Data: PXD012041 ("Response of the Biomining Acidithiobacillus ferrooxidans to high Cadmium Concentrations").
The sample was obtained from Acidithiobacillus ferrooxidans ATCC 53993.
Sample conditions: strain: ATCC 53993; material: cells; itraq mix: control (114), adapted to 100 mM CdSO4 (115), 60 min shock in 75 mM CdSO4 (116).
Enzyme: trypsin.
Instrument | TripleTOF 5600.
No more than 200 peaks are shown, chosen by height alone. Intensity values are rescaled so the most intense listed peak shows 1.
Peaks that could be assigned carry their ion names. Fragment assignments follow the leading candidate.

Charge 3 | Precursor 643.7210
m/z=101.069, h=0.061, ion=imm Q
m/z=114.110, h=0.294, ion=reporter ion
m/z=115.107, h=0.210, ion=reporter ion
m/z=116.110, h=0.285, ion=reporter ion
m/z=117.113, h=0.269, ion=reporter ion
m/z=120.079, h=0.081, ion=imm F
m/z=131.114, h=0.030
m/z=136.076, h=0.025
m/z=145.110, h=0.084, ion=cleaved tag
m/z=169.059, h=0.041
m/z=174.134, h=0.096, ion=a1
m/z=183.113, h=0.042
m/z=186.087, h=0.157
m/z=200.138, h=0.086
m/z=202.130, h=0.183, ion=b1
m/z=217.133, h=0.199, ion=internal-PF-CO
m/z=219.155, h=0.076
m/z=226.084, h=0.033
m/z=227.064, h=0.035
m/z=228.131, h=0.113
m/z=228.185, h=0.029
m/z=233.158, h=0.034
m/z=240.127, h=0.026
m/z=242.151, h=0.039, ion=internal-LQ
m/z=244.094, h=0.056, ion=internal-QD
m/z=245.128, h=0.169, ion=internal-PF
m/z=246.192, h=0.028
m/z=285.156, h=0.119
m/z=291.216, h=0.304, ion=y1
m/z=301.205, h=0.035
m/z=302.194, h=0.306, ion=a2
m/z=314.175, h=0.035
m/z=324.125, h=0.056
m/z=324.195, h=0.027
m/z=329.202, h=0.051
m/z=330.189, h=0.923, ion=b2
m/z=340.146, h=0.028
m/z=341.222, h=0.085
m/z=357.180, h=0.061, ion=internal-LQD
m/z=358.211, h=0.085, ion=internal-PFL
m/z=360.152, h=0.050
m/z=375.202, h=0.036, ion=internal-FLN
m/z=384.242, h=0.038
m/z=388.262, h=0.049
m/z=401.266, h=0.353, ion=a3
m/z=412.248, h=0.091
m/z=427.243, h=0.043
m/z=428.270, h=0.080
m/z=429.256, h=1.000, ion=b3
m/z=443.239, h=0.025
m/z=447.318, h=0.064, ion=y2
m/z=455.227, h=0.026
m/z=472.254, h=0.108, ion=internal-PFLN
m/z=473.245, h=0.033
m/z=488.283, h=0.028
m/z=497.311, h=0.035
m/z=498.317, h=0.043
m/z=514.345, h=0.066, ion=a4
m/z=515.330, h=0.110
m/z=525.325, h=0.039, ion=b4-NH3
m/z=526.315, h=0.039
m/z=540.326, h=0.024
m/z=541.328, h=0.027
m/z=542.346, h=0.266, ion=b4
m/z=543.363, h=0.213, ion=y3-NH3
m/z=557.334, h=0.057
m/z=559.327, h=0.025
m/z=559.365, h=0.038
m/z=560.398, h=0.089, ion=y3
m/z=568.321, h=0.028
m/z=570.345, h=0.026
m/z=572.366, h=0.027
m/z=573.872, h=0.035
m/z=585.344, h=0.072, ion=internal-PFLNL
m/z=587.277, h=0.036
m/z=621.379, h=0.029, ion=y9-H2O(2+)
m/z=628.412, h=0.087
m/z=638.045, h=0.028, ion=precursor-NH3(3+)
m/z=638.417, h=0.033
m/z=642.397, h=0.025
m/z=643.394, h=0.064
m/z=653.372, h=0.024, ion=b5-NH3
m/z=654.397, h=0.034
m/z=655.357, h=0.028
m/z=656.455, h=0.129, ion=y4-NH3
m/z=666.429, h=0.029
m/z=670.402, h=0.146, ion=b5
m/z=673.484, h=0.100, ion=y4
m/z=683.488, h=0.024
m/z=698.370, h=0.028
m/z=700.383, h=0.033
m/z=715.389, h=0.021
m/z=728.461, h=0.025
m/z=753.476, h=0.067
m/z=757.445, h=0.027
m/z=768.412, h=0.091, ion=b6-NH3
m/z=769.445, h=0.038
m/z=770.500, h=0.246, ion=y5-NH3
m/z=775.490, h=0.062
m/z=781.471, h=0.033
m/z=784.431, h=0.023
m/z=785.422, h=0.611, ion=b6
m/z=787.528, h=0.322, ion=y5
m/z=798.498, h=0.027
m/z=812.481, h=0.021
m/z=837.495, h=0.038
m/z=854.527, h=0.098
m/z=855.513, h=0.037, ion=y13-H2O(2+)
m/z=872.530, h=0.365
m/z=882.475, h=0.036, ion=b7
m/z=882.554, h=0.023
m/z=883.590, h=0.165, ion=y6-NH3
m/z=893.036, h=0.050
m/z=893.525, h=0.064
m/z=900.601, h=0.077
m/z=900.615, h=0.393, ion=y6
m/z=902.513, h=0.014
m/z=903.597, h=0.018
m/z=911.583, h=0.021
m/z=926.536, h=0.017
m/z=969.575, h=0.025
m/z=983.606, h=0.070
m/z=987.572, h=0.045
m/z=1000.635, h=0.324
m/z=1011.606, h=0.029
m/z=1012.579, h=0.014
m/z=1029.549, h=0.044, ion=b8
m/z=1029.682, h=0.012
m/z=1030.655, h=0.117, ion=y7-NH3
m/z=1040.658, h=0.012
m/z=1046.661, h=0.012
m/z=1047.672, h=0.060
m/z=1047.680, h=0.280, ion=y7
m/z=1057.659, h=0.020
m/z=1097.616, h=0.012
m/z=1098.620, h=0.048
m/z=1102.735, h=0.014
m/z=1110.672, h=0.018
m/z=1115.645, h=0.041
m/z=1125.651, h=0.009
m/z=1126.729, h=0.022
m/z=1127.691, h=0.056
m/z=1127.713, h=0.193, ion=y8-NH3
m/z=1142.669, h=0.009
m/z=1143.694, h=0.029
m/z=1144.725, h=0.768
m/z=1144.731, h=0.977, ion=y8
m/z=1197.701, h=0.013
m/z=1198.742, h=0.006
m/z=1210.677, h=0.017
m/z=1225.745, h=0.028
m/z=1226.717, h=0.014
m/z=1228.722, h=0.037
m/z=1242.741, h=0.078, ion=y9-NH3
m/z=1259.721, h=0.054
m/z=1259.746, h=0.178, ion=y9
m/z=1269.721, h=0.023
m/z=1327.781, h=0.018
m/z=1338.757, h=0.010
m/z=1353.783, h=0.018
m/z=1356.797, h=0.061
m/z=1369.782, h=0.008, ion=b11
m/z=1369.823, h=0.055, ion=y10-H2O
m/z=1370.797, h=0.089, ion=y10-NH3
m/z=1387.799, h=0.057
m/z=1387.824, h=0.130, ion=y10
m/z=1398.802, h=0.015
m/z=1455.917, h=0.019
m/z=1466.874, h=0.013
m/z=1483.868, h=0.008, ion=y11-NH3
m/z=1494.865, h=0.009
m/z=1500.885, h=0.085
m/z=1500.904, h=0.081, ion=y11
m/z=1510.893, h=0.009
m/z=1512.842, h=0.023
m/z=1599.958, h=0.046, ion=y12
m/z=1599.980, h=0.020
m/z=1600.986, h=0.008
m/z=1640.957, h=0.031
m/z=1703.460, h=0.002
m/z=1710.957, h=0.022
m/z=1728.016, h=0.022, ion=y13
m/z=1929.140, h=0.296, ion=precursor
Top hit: (itraq4)-GQVLQDPFLNLLRK(itraq4)
Confidence in the match: 99%
Modified residues: an iTRAQ 4-plex tag on the N-terminus and an iTRAQ 4-plex tag on K14; Molecular formula: C83[13C]6H149N23[15N]2O22; Calculated monoisotopic mass: 1928.1451 Da; Mass error: -2.0 ppm; Backbone bonds with an ion: 13 of 13; Taxon: Acidithiobacillus ferrooxidans